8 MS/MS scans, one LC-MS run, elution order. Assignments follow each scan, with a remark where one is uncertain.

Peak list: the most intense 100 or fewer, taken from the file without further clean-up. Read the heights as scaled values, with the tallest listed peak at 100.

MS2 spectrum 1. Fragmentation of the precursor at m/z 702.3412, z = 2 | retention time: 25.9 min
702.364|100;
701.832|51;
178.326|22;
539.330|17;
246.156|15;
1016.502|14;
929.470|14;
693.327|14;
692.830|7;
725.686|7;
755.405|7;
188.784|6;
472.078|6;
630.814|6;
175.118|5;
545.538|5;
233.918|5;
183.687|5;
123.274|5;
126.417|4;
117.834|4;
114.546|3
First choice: ASASASSSSEPPIGR, 90%
Bonds covered: 5 of 14
Fragment ions:
175.118 → y1
539.330 → y5
755.405 → y7
929.470 → y9
1016.502 → y10

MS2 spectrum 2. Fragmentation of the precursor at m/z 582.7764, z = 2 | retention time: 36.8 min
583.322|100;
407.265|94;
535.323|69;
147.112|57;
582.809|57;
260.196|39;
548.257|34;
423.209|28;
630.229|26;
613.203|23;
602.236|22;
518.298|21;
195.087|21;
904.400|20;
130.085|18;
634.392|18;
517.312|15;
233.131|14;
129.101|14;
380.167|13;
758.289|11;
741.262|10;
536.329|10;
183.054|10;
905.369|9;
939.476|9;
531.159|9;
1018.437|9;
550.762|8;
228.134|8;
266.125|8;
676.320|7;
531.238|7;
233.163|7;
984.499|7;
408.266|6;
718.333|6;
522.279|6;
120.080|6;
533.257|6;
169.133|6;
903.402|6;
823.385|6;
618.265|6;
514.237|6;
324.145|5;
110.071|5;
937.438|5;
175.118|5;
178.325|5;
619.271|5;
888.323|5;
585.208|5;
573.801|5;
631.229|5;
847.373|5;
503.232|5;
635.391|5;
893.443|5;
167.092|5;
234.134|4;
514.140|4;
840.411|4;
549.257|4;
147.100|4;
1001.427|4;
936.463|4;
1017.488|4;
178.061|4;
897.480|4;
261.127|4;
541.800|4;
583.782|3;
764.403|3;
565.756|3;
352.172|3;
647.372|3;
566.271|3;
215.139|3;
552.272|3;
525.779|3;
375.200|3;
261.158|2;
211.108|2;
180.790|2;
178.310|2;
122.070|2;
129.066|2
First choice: GHANC[Trioxidation]VQFIK, 90%
Bonds covered: 8 of 9
Fragment ions:
110.071 → H immonium
120.080 → F immonium
129.101 → y1-H2O
130.085 → y1-NH3
147.112 → y1
167.092 → a2
195.087 → b2
228.134 → internal-VQ
233.163 → internal-FI-CO
260.196 → y2
261.158 → internal-FI
266.125 → b3
352.172 → a4
375.200 → internal-VQF
380.167 → b4
407.265 → y3
408.266 → y3 isotope
514.140 → b5-NH3
517.312 → y4-H2O
518.298 → y4-NH3
531.159 → b5
535.323 → y4
536.329 → y4 isotope
602.236 → a6
613.203 → b6-NH3
630.229 → b6
631.229 → b6 isotope
634.392 → y5
635.391 → y5 isotope
741.262 → b7-NH3
758.289 → b7
888.323 → b8-NH3
1001.427 → b9-NH3
1018.437 → b9

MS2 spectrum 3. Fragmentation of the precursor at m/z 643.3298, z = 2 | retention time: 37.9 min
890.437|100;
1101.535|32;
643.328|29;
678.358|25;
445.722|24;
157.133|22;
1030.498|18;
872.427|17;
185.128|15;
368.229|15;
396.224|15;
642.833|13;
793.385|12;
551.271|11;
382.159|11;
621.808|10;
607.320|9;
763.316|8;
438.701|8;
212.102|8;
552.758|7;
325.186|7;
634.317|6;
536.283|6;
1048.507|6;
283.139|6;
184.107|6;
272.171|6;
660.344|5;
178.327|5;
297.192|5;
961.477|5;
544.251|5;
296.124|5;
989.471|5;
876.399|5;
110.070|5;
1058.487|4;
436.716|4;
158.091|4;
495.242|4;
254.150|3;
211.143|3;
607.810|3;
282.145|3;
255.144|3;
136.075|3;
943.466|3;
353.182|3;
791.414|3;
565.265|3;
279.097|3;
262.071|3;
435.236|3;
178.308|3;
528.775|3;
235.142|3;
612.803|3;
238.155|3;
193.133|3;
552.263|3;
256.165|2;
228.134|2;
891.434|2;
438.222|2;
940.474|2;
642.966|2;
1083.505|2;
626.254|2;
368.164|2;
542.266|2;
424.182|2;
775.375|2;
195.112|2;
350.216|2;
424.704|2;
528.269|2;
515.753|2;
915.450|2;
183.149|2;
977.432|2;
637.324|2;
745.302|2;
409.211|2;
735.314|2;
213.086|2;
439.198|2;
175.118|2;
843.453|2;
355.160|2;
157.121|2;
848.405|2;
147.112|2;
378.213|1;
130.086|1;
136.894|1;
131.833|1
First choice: ALAS[Dehydrated]APDAATYPR, 90%
Bonds covered: 12 of 12
Fragment ions:
136.075 → Y immonium
157.133 → a2
158.091 → y1-NH3
175.118 → y1
185.128 → b2
212.102 → internal-AS[Dehydrated]A
213.086 → internal-PD
238.155 → b3-H2O
254.150 → internal-LAS[Dehydrated]
255.144 → y2-NH3
256.165 → b3
272.171 → y2
297.192 → a4
325.186 → b4
355.160 → internal-APDA
368.229 → a5
378.213 → b5-H2O
396.224 → b5
435.236 → y3
436.716 → y8-H2O^2+
445.722 → y8^2+
515.753 → y10^2+
536.283 → y4
542.266 → y11-H2O^2+
551.271 → y11^2+
607.320 → y5
607.810 → y12^2+
634.317 → precursor-H2O^2+
643.328 → precursor^2+
660.344 → y6-H2O
678.358 → y6
775.375 → y7-H2O
793.385 → y7
872.427 → y8-H2O
890.437 → y8
891.434 → y8 isotope
943.466 → y9-H2O
961.477 → y9
1030.498 → y10
1101.535 → y11

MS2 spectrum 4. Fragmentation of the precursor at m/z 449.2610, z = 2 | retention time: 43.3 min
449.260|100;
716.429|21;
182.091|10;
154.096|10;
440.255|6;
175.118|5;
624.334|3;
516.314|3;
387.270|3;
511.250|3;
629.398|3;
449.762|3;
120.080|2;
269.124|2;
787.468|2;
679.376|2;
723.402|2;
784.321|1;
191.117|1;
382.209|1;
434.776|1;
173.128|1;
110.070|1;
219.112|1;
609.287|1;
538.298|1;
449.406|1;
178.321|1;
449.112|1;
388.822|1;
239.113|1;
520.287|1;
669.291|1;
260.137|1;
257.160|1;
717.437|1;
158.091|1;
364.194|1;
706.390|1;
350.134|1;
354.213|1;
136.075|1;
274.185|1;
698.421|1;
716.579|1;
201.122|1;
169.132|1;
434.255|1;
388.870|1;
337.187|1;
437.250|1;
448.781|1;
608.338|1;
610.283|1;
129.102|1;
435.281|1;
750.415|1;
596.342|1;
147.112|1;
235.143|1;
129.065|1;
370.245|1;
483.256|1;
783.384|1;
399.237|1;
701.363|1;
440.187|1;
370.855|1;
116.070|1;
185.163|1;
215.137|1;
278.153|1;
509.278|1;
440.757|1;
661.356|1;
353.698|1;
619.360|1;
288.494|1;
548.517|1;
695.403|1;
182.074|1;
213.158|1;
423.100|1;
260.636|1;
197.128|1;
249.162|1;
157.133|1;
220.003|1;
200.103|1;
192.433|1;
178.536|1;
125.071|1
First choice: none found

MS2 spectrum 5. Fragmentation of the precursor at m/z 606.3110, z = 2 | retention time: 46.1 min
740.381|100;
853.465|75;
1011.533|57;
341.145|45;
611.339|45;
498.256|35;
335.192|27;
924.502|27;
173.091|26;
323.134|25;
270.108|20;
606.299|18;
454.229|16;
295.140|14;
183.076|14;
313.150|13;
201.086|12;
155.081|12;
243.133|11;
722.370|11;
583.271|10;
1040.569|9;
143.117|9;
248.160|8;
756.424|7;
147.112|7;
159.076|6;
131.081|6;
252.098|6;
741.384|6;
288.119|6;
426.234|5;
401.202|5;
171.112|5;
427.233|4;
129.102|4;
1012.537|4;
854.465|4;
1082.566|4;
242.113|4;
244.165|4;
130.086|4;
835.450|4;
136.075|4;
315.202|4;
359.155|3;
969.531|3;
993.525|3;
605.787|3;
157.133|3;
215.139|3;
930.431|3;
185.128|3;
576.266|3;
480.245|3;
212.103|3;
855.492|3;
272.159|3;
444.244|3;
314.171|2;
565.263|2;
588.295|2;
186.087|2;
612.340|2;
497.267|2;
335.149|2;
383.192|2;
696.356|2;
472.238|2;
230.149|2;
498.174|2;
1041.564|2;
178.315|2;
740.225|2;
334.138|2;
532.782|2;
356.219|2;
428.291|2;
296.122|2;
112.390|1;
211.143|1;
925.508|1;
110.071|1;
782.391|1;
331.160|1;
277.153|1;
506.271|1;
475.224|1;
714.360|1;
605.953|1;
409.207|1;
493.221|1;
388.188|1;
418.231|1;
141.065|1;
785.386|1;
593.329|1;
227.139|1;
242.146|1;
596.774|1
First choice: EASALEIYSTK, 99%
Bonds covered: 10 of 10
Fragment ions:
129.102 → y1-H2O
130.086 → y1-NH3
131.081 → internal-AS-CO
136.075 → Y immonium
141.065 → internal-AS-H2O
147.112 → y1
157.133 → internal-AL-CO
159.076 → internal-AS
173.091 → a2
183.076 → b2-H2O
185.128 → internal-AL
201.086 → b2
215.139 → internal-LE-CO
230.149 → y2-H2O
243.133 → internal-LE
248.160 → y2
270.108 → b3-H2O
272.159 → internal-SAL
277.153 → internal-IY
288.119 → b3
314.171 → internal-ALE
331.160 → a4
335.192 → y3
341.145 → b4-H2O
356.219 → internal-LEI
359.155 → b4
401.202 → internal-SALE
418.231 → y7-H2O^2+
444.244 → a5
454.229 → b5-H2O
472.238 → b5
480.245 → y4-H2O
497.267 → y9-H2O^2+
498.256 → y4
506.271 → y9^2+
532.782 → y10-H2O^2+
583.271 → b6-H2O
593.329 → y5-H2O
611.339 → y5
612.340 → y5 isotope
696.356 → b7-H2O
714.360 → b7
722.370 → y6-H2O
740.381 → y6
741.384 → y6 isotope
835.450 → y7-H2O
853.465 → y7
854.465 → y7 isotope
924.502 → y8
925.508 → y8 isotope
993.525 → y9-H2O
1011.533 → y9
1012.537 → y9 isotope
1082.566 → y10

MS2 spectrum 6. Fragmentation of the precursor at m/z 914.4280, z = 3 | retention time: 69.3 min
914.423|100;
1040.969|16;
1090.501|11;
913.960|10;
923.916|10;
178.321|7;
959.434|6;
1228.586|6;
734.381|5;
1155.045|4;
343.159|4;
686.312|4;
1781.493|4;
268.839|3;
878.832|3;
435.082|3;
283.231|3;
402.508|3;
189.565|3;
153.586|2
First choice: NGLFEVYAPDEEELERDPQAQYK picked at isotope +1, 80%; N[Deamidated]GLFEVYAPDEEELERDPQAQYK, 5%
Fragment ions, taking the likeliest candidate:
734.381 → y6
923.916 → y15^2+
959.434 → y16^2+
1040.969 → y17^2+
1090.501 → y18^2+
1155.045 → y19^2+
1228.586 → y20^2+

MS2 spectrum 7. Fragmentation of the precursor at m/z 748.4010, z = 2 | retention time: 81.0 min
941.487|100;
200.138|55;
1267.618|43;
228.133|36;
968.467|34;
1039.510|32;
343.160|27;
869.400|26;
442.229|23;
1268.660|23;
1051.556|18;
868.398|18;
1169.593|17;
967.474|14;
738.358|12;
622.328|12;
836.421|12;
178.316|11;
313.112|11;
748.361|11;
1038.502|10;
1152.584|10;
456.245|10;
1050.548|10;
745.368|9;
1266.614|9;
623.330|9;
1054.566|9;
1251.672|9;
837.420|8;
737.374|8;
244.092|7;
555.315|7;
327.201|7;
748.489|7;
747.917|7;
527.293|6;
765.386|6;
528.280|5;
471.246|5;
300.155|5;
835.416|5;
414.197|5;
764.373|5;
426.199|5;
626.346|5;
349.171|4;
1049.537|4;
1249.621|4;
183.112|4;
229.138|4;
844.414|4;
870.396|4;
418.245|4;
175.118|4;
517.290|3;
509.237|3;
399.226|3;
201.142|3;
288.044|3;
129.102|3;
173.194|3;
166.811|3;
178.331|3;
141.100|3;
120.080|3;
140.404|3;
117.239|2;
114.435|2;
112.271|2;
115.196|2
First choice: NIVDIPVGPDMLGR, 85%
Bonds covered: 6 of 13
Fragment ions:
175.118 → y1
200.138 → a2
201.142 → a2 isotope
228.133 → b2
229.138 → b2 isotope
327.201 → b3
442.229 → b4
471.246 → y9^2+
555.315 → b5
745.368 → y7
941.487 → y9
1054.566 → y10
1169.593 → y11
1268.660 → y12

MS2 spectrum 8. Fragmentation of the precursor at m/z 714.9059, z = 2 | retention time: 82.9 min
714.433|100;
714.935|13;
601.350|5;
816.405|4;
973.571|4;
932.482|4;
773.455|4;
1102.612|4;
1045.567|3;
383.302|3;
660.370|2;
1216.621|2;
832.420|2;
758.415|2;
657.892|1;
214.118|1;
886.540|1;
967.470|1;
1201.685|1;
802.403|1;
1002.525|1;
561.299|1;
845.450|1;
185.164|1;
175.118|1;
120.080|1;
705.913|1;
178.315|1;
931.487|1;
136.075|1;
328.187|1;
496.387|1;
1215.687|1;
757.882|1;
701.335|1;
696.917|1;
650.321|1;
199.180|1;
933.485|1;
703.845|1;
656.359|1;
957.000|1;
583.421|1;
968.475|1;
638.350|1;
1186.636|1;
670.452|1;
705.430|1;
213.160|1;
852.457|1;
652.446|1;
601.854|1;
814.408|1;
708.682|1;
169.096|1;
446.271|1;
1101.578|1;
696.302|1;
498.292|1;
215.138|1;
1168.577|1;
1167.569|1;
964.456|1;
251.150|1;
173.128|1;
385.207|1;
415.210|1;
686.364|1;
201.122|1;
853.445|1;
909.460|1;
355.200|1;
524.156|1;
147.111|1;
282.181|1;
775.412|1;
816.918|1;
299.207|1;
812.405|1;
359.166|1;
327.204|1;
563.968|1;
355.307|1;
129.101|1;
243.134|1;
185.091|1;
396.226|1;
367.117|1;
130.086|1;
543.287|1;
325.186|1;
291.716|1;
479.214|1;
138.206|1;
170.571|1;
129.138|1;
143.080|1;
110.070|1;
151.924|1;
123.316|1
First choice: AAALESLIVDSALR, 99%
Bonds covered: 10 of 13
Fragment ions:
143.080 → b2
175.118 → y1
214.118 → b3
299.207 → a4
327.204 → b4
328.187 → internal-IVD
385.207 → internal-AALE
446.271 → y4
543.287 → b6
561.299 → y5
638.350 → b7-H2O
656.359 → b7
660.370 → y6
705.913 → precursor-H2O^2+
773.455 → y7
886.540 → y8
973.571 → y9
1102.612 → y10
1215.687 → y11

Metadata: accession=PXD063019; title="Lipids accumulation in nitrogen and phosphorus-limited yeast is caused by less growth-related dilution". Organisms in this study: Yarrowia lipolytica and Rhodotorula toruloides. Sample details: strain: IFO0880; material: cells; method: label-free data-dependent acquisition, Orbitrap Fusion Lumos. Digestion protease: trypsin. Fragmentation | HCD.